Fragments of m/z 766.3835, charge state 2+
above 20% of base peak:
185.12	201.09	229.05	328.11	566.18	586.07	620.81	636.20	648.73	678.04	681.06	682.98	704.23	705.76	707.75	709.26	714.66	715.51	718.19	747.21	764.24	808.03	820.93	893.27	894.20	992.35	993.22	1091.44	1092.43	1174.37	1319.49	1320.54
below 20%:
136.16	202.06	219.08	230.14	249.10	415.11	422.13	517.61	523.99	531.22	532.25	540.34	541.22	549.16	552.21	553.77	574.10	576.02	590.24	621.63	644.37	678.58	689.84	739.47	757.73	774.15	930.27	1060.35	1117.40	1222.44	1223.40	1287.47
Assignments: y5 = 549.16, y6 = 636.20, y7 = 764.24, y8 = 893.27, y9 = 992.35, y10 = 1091.44, y11 = 1222.44, y12 = 1319.49, b5 = 540.34, y5-H2O = 531.22, y7-NH3 = 747.21, a2 = 185.12, y8 isotope = 894.20, y9 isotope = 993.22, y10 isotope = 1092.43, y11 isotope = 1223.40, y12 isotope = 1320.54
Proposed peptide: IVPMVVEQSGMGER
Confidence: 99%
Modified residues: none; Elemental formula: C64H110N18O21S2; Monoisotopic mass: 1530.7534 Da; Backbone bonds with an ion: 8 of 13; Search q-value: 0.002; Taxon: Trichodesmium erythraeum; Cleavage: one end was not made by the enzyme; Order taken from the database: I1-V2, G10-R14

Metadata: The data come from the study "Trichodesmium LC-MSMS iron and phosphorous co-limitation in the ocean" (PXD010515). The analysed material came from Trichodesmium erythraeum IMS101. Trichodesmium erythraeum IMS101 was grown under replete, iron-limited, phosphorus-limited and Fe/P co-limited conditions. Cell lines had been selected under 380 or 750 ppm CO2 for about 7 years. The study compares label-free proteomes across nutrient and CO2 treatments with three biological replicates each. Sample details: strain: IMS101. The peptides result from digestion with trypsin. Which instrument? Orbitrap Fusion. The fragment scans are low resolution (about ±0.5 m/z).